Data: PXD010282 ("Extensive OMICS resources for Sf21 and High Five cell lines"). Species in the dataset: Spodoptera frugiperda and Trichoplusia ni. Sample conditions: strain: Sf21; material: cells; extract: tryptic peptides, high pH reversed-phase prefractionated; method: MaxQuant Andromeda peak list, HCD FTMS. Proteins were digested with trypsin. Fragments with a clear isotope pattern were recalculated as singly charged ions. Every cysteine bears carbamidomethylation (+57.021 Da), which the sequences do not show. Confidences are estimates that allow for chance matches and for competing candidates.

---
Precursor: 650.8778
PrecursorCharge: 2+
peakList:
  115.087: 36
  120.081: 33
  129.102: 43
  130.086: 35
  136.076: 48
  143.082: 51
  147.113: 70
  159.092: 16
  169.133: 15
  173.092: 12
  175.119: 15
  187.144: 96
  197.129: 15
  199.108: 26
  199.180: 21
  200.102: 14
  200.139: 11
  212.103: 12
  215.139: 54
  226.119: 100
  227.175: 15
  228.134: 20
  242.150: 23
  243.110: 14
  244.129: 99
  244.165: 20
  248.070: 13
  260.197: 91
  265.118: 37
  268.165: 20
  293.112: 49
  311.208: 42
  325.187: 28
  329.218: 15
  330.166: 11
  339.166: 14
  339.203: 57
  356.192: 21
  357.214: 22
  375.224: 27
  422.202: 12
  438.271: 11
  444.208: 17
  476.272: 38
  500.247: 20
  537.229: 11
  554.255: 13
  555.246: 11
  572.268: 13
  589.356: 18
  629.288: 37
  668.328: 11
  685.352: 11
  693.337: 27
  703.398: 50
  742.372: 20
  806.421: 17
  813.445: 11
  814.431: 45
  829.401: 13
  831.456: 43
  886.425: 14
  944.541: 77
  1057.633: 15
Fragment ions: 147.113: y_1+ +K, 260.197: y_2+ +I, 375.224: y_3+ +D, 476.272: y_4+ +T, 589.356: y_5+ +L, 703.398: y_6+ +N, 831.456: y_7+ +Q, 944.541: y_8+ +L, 1057.633: y_9+ +L, 143.082: b_2+ +AA, 244.129: b_3+ +T, 357.214: b_4+ +L, 129.102: y_1-H2O+, 130.086: y_1-NH3+, 813.445: y_7-H2O+, 814.431: y_7-NH3+, 226.119: b_3-H2O+, 339.203: b_4-H2O+, 115.087: a_2+, 329.218: a_4+, 173.092: int AT, 187.144: int TL-CO, 197.129: int TL-H2O, 199.180: int LL-CO, 200.139: int NL-CO, 215.139: int TL, 227.175: int LL, 228.134: int NL, 242.150: int LQ, 243.110: int QN, 330.166: int LTD, 356.192: int LQN, 444.208: int NLTD
Proposed sequence: AATLLQNLTDIK - firm, 99%
Calculated monoisotopic mass: 1299.7398 Da; Neutral mass: 1299.741 Da; Order not fixed by the main ion series: none